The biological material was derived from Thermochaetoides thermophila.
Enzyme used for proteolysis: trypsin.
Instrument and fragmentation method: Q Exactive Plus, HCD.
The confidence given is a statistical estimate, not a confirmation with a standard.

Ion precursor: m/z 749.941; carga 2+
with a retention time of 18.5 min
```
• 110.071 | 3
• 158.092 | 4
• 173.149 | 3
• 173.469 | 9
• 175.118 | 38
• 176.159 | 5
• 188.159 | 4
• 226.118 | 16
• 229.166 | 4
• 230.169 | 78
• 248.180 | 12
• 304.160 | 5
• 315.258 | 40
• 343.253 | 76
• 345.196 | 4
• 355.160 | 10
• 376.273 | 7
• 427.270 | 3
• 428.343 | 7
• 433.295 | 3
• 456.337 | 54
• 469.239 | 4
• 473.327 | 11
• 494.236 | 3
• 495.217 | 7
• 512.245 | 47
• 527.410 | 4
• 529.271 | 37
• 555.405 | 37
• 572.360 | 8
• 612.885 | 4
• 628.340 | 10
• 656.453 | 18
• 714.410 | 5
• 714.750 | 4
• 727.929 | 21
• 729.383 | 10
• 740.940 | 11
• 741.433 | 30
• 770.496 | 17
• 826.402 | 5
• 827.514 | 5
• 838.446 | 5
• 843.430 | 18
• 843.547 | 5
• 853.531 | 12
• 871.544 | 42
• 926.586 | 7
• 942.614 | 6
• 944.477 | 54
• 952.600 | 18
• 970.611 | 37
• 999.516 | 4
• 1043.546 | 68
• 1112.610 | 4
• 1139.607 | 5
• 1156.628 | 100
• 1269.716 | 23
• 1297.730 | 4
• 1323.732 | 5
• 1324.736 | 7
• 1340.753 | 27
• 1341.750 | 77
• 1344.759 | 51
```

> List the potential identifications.
  [TMT6plex]-IIVTNTVPQER - 99%

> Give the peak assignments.
1156.63 y10, 230.17 cleaved tag, 343.25 b1, 1043.55 y9, 944.48 y8, 456.34 b2, 512.25 y4-NH3, 871.54 b6, 315.26 a1, 175.12 y1, 555.41 b3, 970.61 b7, 529.27 y4, 741.43 parent-NH3(2+), 843.43 y7, 952.60 b7-H2O, 656.45 b4, 770.50 b5, 226.12 internal PQ, 853.53 b6-H2O, 740.94 parent-H2O(2+), 729.38 y6, 628.34 y5, 355.16 internal PQE, 428.34 a2, 942.61 a7, 1139.61 y10-NH3, 843.55 a6, 304.16 y2, 826.40 y7-NH3, 158.09 y1-NH3, 527.41 a3

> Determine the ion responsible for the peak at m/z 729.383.
Assignment for m/z 729.383: y6, i.e. the last 6 residues (TVPQER), charge 1+.

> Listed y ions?
y1, y2, y4, y5, y6, y7, y8, y9 and y10.